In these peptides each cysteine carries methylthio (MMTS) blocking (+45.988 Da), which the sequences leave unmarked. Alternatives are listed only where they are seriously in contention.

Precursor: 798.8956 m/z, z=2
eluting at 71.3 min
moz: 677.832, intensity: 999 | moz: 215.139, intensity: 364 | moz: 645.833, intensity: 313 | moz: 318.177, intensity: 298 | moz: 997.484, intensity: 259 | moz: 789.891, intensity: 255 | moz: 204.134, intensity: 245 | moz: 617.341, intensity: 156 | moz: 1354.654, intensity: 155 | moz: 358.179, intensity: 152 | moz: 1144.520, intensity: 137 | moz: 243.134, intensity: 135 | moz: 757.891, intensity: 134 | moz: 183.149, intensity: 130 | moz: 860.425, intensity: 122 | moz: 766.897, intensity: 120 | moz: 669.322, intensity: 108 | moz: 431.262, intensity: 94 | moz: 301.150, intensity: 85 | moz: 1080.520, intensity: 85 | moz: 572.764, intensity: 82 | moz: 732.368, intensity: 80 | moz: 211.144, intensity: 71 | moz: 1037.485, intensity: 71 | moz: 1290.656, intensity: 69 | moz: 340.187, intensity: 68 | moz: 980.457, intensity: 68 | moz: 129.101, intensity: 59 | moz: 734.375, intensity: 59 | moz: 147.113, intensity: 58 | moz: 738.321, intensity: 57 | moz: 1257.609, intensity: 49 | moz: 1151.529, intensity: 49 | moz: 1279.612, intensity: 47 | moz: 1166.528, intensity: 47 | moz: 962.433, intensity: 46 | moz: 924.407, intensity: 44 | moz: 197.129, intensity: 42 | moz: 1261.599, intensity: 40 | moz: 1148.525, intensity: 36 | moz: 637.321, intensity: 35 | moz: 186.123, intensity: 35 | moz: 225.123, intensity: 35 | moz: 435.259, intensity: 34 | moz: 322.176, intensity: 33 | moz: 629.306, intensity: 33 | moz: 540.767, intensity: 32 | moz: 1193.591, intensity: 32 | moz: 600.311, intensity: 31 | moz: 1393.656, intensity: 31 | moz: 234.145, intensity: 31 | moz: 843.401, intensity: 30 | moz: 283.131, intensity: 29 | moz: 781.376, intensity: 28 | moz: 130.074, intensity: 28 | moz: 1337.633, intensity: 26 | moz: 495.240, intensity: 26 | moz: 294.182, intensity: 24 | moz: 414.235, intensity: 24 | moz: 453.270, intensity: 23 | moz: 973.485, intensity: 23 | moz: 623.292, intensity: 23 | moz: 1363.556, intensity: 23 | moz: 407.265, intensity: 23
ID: ELPIM(ox)HQDWLNGK [0.99]
Modifications: oxidation on M5
Theoretical neutral mass: 1595.7766 Da
Error: +0.0 ppm
Share of listed intensity explained: 90%
Bonds covered: 12 of 12
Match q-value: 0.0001
Termini: one end was not made by the enzyme
Stretches of unproven order: none
Explained peaks:
y11++	677.832
a2	215.139
y11-CH4SO++	645.833
y3	318.177
y8	997.484
p-H2O++	789.891
y2	204.134
y5	617.341
y11	1354.654
PIM(ox) internal	358.179
y9	1144.520
b2	243.134
LP-CO internal	183.149
y7	860.425
p-CH4SO++	766.897
y11-NH3++	669.322
y4	431.262
y3-NH3	301.150
y9-CH4SO	1080.520
y9++	572.764
y6	732.368
LP internal	211.144
y11-CH4SO	1290.656
b3	340.187
b8	980.457
y1-H2O	129.101
y12++	734.375
y1	147.113
PIM(ox)HQD internal	738.321
y10	1257.609
b10	1279.612
b9	1166.528
b8-H2O	962.433
b10-H2O	1261.599
b9-H2O	1148.525
y2-H2O	186.123
b2-H2O	225.123
b4-H2O	435.259
b3-H2O	322.176
y10++	629.306
y9-CH4SO++	540.767
b5	600.311
b11	1393.656
y7-NH3	843.401
y11-NH3	1337.633
PIM(ox)H internal	495.240
y4-NH3	414.235
b4	453.270

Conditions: The protein sample was treated with trypsin for digestion. Analysis was carried out on LTQ Orbitrap Elite.